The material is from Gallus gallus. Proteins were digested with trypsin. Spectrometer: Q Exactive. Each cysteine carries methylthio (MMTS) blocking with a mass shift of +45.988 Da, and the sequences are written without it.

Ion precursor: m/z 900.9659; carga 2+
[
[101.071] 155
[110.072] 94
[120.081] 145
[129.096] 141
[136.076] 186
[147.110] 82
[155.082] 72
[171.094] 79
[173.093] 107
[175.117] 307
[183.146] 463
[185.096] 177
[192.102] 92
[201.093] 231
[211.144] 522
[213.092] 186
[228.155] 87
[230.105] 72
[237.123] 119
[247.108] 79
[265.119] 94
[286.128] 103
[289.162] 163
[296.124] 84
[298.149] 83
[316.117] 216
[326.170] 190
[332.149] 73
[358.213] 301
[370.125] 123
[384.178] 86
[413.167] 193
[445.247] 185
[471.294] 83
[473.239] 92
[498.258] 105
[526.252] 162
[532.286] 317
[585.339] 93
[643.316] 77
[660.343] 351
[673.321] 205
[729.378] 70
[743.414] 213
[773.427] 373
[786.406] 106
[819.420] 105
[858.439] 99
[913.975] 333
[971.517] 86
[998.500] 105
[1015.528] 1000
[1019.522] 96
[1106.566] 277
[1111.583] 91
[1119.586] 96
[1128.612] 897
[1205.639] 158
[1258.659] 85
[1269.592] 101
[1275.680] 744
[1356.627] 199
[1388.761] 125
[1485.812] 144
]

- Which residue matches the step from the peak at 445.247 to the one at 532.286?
  The gap comes to 87.039. The residue that fits is serine (S), residue mass 87.032.

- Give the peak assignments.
  y1 +R at 175.117, y2 +N at 289.162, y4 +GV at 445.247, y5 +S at 532.286, y6 +Q at 660.343, y7 +L at 773.427, y9 +NQ at 1015.528, y10 +L at 1128.612, y11 +F at 1275.680, y12 +L at 1388.761, y13 +P at 1485.812, y13++ at 743.414, b3 +AED at 316.117, b4 +P at 413.167, b5 +L at 526.252, b6 +F at 673.321, b7 +L at 786.406, y6-NH3 at 643.316, y9-NH3 at 998.500, y10-NH3 at 1111.583, y11-NH3 at 1258.659, a2 at 173.093, a5 at 498.258, internal-PL at 211.144, internal-DPL at 326.170, internal-PLF at 358.213, internal-PLFL at 471.294, internal-DPLF at 473.239, internal-PLFLN at 585.339, imm Q at 101.071, imm F at 120.081

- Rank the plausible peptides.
  AEDPLFLNQLQSGVNR [99%]

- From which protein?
  Dynein heavy chain, cytosolic (DYNC1H1, F1NKL4), residues 242 to 257.

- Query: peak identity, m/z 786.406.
  The ion b7 accounts for m/z 786.406: the first 7 residues (AEDPLFL), charge 1+.

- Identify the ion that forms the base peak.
  The identity of the m/z 1015.528 peak is y9: the last 9 residues (NQLQSGVNR), charge 1+.

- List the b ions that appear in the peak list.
  b3, b4, b5, b6 and b7.